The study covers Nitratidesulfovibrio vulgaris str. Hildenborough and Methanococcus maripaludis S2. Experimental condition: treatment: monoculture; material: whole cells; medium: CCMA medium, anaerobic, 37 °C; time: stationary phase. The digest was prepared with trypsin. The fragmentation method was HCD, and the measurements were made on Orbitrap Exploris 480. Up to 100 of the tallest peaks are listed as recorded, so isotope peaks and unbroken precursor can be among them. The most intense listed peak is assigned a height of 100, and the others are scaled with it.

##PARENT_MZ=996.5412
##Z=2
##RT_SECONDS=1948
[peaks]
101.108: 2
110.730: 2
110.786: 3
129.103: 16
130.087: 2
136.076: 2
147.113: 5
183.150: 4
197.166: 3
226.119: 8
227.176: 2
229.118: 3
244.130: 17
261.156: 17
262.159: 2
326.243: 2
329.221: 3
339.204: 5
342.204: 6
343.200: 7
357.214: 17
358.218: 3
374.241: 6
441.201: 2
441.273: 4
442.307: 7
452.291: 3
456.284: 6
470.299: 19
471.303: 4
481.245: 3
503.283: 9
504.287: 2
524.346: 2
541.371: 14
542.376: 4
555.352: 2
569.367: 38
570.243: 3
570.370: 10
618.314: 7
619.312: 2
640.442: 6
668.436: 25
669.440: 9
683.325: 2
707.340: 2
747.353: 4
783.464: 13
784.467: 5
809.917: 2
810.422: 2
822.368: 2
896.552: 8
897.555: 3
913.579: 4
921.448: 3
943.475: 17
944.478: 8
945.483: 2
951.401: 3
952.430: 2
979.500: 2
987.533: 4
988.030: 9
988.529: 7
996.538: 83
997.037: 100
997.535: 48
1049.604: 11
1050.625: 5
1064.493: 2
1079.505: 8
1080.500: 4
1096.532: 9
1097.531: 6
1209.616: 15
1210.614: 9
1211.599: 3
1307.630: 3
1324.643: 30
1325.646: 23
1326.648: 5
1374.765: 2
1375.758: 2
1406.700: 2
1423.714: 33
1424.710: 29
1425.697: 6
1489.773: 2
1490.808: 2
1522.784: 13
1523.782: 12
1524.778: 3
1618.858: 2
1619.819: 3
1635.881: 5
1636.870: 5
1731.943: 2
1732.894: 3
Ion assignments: 101.108 -> a1 | 129.103 -> y1-H2O | 130.087 -> y1-NH3 | 147.113 -> y1 | 226.119 -> b2-H2O | 227.176 -> IL internal | 229.118 -> DI internal | 244.130 -> b2 | 261.156 -> y2 | 262.159 -> y2 13C | 326.243 -> ILV internal | 329.221 -> a3 | 339.204 -> b3-H2O | 342.204 -> DIL internal | 357.214 -> b3 | 358.218 -> b3 13C | 374.241 -> y3 | 441.201 -> PVED internal | 441.273 -> DILV internal | 442.307 -> a4 | 452.291 -> b4-H2O | 470.299 -> b4 | 471.303 -> b4 13C | 481.245 -> VDLH(ox) internal | 503.283 -> y4 | 504.287 -> y4 13C | 541.371 -> a5 | 542.376 -> a5 13C | 569.367 -> b5 | 570.243 -> PVEDE internal | 570.370 -> b5 13C | 618.314 -> y5 | 619.312 -> y5 13C | 640.442 -> a6 | 668.436 -> b6 | 669.440 -> b6 13C | 683.325 -> PVEDEI internal | 747.353 -> y6 | 783.464 -> b7 | 784.467 -> b7 13C | 809.917 -> b14++ | 810.422 -> b14++ 13C | 896.552 -> b8 | 897.555 -> b8 13C | 943.475 -> y8 | 944.478 -> y8 13C | 945.483 -> y8 13C2 | 987.533 -> precursor-H2O++ | 988.030 -> precursor-NH3++ | 988.529 -> precursor-NH3++ 13C | 996.538 -> precursor++ | 997.037 -> precursor++ 13C | 997.535 -> precursor++ 13C2 | 1049.604 -> b9 | 1079.505 -> y9-NH3 | 1080.500 -> y9-NH3 13C | 1096.532 -> y9 | 1097.531 -> y9 13C | 1209.616 -> y10 | 1210.614 -> y10 13C | 1324.643 -> y11 | 1325.646 -> y11 13C | 1326.648 -> y11 13C2 | 1374.765 -> b12 | 1375.758 -> b12 13C | 1423.714 -> y12 | 1424.710 -> y12 13C | 1522.784 -> y13 | 1523.782 -> y13 13C | 1524.778 -> y13 13C2
Candidate sequences:
1. KDILVVDLH(ox)PVEDEINK [0.90]
Error: +5.2 ppm | Intensity explained: 89% | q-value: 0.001 | Protein: Tetrahydromethanopterin S-methyltransferase subunit B (mtrB, Q6LWZ1) | Species: Methanococcus maripaludis